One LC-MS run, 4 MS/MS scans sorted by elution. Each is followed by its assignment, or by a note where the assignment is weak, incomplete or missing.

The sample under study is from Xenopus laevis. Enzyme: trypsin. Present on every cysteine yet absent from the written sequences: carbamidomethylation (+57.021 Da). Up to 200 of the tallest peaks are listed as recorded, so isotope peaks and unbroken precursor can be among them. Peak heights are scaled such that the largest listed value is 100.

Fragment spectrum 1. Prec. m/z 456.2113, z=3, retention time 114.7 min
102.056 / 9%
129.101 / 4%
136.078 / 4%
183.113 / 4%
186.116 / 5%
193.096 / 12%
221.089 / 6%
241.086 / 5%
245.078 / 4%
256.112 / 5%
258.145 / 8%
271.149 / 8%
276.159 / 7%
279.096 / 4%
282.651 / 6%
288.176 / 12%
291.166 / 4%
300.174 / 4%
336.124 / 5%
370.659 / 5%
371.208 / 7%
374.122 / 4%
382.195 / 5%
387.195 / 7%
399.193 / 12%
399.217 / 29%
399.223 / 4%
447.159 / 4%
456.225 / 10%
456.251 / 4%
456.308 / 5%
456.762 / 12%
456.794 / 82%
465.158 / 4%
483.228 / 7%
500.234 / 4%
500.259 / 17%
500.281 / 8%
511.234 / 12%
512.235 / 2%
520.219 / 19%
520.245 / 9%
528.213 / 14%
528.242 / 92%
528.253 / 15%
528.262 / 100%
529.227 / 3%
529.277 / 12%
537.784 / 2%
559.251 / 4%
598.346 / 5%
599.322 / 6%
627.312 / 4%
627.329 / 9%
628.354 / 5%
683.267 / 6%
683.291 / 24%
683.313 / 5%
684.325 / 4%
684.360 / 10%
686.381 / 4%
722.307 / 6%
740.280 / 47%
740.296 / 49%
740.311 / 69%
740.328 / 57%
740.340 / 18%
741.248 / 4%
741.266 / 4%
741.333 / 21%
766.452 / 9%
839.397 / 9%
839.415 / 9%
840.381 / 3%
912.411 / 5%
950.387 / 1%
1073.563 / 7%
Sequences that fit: {"RGGQEVGYDEEK": 0.80}
Interpreted peaks: y6 (740.311); b4 (399.217); y5 (683.291); y4 (520.219); a5 (500.259); b5 (528.253); b5-NH3 (511.234); b7 (684.360); b6 (627.329); imm(E) (102.056); y7 (839.397); y2-H2O (258.145); b3 (271.149); y2 (276.159); y3-H2O (387.195); a6 (599.322); y6-H2O (722.307); b5-NH3²⁺ (256.112); y6²⁺ (370.659); int. GYD (336.124); b4-NH3 (382.195); y1-H2O (129.101); b3²⁺ (136.078); int. DEE (374.122); int. GYDE (465.158); b5-NH3 isotope (512.235); y8-H2O (950.387)

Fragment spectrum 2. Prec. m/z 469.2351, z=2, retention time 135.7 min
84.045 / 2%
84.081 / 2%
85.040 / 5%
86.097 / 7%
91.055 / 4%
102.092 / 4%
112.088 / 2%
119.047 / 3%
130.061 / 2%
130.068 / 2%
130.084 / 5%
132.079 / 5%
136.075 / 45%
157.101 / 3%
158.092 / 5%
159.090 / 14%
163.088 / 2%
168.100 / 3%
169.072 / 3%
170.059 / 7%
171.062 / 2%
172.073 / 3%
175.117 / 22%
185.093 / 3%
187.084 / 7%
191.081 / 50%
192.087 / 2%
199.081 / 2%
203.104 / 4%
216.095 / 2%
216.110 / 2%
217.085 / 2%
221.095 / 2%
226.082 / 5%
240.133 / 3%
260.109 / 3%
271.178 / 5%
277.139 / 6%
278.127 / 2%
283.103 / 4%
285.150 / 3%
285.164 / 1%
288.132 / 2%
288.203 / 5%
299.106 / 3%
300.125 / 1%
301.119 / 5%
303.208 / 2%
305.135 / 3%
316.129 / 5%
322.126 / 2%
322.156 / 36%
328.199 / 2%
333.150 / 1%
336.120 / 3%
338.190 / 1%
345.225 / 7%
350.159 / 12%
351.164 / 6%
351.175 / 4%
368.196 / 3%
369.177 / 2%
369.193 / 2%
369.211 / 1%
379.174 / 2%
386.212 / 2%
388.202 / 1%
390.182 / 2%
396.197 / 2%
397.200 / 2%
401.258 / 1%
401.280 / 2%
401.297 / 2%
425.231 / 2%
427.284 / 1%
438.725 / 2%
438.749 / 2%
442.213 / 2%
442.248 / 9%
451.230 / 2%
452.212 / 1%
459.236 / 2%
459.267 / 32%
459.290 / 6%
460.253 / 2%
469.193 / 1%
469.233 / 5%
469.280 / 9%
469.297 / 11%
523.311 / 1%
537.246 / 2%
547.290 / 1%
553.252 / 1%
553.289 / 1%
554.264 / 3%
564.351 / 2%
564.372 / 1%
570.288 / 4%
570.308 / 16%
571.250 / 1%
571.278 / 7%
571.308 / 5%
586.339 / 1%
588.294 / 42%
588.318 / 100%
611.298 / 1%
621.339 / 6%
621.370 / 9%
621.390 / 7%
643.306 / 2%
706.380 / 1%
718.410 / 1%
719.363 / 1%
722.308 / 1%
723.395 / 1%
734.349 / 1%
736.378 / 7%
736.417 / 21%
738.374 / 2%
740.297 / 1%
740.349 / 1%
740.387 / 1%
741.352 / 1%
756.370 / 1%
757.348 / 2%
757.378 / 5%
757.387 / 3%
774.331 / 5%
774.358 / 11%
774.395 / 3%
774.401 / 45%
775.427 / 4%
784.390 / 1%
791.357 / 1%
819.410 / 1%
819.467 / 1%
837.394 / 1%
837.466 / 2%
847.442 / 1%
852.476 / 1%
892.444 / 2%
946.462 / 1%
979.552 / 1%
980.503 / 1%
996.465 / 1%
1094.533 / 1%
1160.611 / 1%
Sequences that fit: {"YWENGLR": 0.95}
Interpreted peaks: y5 (588.318); imm(Y) (136.075); a2 (322.156); y4 (459.267); y1 (175.117); y5-H2O (570.308); imm(W) (159.090); b2 (350.159); y4-NH3 (442.248); y3 (345.225); imm(L/I) (86.097); y5-NH3 (571.278); b2 isotope (351.164); parent²⁺ (469.233); y5-H2O isotope (571.308); y1-NH3 (158.092); y2-NH3 (271.178); y2 (288.203); int. ENG (301.119); int. WE (316.129); int. ENG-H2O (283.103); y6 (774.395); int. NG (172.073); y3-NH3 (328.199); imm(E-H2O) (84.045); int. WE-CO (288.132); imm(R-NH3) (112.088); y6-NH3 (757.348); y6-NH3²⁺ (379.174); y6-H2O (756.370)

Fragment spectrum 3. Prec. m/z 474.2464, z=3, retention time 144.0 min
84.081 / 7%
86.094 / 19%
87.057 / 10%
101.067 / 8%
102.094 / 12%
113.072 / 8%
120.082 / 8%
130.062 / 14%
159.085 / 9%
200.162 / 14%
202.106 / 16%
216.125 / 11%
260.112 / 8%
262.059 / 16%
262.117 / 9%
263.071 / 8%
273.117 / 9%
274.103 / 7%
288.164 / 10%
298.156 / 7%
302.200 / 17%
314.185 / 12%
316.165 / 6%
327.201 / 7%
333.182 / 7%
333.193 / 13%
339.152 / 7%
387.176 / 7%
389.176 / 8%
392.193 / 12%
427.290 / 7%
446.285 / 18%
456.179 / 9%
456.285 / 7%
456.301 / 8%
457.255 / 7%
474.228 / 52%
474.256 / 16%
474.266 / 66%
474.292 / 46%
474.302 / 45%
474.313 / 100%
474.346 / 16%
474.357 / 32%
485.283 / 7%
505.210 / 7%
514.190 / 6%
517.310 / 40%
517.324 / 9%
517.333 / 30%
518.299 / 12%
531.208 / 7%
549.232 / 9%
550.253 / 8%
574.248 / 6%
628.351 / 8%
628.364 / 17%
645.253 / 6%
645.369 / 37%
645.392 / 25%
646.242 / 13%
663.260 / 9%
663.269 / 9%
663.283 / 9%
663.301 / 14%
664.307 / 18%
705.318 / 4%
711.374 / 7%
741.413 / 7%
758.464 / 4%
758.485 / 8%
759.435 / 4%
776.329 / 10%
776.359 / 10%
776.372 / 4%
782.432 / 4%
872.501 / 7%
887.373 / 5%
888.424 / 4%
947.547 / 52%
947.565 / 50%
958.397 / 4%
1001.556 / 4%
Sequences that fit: {"ASNFENLQALWK": 0.95}
Interpreted peaks: y4 (517.310); y5 (645.369); imm(L/I) (86.094); y3 (446.285); y2 (333.193); b6-NH3 (646.242); imm(N) (87.057); b7 (776.359); b3 (273.117); b6 (663.269); b5 (549.232); y5-NH3 (628.351); imm(F) (120.082); b5-H2O (531.208); y7 (872.501); int. NFEN (505.210); imm(K-NH3) (84.081); y6-NH3 (741.413); y2-NH3 (316.165); b6-H2O (645.253); b8-NH3 (887.373); y6 (758.464); y8 (1001.556); b9-NH3 (958.397)

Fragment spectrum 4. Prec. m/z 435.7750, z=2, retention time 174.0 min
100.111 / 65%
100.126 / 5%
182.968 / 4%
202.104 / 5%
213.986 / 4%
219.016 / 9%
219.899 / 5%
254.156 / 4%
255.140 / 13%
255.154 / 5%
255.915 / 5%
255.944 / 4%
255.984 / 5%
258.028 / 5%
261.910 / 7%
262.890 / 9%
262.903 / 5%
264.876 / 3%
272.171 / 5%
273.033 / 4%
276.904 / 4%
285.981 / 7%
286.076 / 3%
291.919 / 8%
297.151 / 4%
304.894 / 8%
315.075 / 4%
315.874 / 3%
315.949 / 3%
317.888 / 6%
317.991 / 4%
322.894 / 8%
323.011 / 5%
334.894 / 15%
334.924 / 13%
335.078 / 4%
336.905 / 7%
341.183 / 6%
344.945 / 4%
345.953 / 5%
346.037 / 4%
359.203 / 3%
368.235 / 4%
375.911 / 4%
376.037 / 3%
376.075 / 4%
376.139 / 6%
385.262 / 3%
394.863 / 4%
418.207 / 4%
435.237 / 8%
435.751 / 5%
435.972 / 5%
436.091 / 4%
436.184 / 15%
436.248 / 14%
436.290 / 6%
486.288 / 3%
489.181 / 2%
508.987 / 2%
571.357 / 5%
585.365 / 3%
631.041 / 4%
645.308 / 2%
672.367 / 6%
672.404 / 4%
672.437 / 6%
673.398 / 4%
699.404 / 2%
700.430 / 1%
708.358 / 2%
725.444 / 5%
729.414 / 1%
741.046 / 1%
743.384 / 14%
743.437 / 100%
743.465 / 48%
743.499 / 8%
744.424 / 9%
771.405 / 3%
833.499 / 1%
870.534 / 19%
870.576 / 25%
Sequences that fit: unknown